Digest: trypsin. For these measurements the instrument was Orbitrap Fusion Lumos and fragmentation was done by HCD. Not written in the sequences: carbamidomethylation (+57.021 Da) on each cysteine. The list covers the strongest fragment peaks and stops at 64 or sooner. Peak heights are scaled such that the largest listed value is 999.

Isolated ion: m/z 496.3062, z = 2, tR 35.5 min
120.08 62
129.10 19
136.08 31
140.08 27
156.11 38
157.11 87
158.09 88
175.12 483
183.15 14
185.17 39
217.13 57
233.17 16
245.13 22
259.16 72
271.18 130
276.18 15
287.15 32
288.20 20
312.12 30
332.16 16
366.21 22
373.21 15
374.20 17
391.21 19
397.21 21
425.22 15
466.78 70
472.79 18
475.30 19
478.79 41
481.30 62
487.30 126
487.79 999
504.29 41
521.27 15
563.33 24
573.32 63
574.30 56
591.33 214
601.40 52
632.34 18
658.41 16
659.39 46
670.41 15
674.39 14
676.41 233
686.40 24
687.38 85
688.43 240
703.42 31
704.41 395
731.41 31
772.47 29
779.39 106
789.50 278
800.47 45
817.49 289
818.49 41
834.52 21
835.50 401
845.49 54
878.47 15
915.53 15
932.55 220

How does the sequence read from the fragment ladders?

Precursor neutral mass is 990.598 Da (m/z 496.3062, charge state 2+).

y series from the C-terminal end, starting value H2O + H+ (19.018):
y1 175.12: +156.10 = R
y2 288.20: +113.08 = L/I
y? 601.40: +313.20 = an unassigned stretch
y? 688.43: +87.03 = S
y? 835.50: +147.07 = F
Remaining mass between the last y ion and MH+: 156.11 = R

b series, N-terminal residue first, counted from a proton (1.007):
b? 391.21: +390.20 = an unassigned stretch
b? 504.29: +113.08 = L/I
b? 591.33: +87.04 = S
b? 704.41: +113.08 = L/I
b? 817.49: +113.08 = L/I
Mass difference, last b ion to MH+ minus H2O: 156.10 = R

The spectrum matches RFSLSILR, whose calculated mass is 990.597 Da. Note that the steps do not separate L from I.

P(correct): 99%
Assigned peaks: 120.08 = imm F, 157.11 = y1-H2O, 158.09 = y1-NH3, 175.12 = y1, 271.18 = y2-NH3, 276.18 = a2, 287.15 = b2-NH3, 288.20 = y2, 391.21 = b3, 487.30 = precursor-H2O^2, 487.79 = precursor-NH3^2, 504.29 = b4, 563.33 = a5, 573.32 = b5-H2O, 574.30 = b5-NH3, 591.33 = b5, 601.40 = y5, 676.41 = a6, 686.40 = b6-H2O, 687.38 = b6-NH3, 688.43 = y6, 704.41 = b6, 789.50 = a7, 800.47 = b7-NH3, 817.49 = b7, 835.50 = y7